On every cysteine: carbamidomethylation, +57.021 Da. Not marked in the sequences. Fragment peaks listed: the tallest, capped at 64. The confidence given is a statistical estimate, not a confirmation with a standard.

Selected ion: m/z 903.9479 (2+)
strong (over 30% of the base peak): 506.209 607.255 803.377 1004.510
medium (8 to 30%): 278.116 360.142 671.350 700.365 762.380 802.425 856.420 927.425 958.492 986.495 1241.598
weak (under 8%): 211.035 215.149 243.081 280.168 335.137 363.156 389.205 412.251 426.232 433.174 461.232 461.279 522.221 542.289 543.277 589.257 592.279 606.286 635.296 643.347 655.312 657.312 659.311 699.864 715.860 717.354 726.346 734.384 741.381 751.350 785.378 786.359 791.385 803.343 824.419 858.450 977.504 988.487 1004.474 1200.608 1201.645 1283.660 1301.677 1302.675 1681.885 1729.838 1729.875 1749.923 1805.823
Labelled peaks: 278.12: y2 +MQ | 506.21: y4 +PM | 607.26: y5 +T | 803.38: y7 +PV | 543.28: b5 | 1004.51: b9 | 1200.61: b11 +PV | 1301.68: b12 +T | 699.86: b13++ +P | 786.36: y7-NH3 | 986.50: b9-H2O | 1283.66: b12-H2O | 360.14: internal PMM | 657.31: internal PVTPMM | 700.37: b13++ 13C | 1302.68: b12 13C
Sequence: EIKGDQYGLPVTPMMQ (90%)
Modifications: none | Monoisotopic mass: 1805.8692 Da | Backbone bonds with an ion: 6 of 15 | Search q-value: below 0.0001 | Protein match: Protein transport protein sec61 subunit alpha (sec61, P79088) | Protein's organism: Schizosaccharomyces pombe

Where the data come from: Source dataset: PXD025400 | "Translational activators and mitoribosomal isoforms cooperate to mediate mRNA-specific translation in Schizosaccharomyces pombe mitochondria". Organism(s): Schizosaccharomyces pombe 927. The study identifies translational activators (Cbp7, Cbp8) and partners controlling Cytb and Cox1 synthesis in fission yeast mitochondria. cMyc-tagged Cbp7, Mrh5 and Ppr4 were immunoprecipitated from mitochondrial extracts, with an untagged wild type as control, and co-purifying proteins were identified by LC-MS/MS. Conditions of this sample: material: mitochondria; extract: anti-cMyc immunoprecipitate. The peptides result from digestion with trypsin. Instrument used: timsTOF Pro.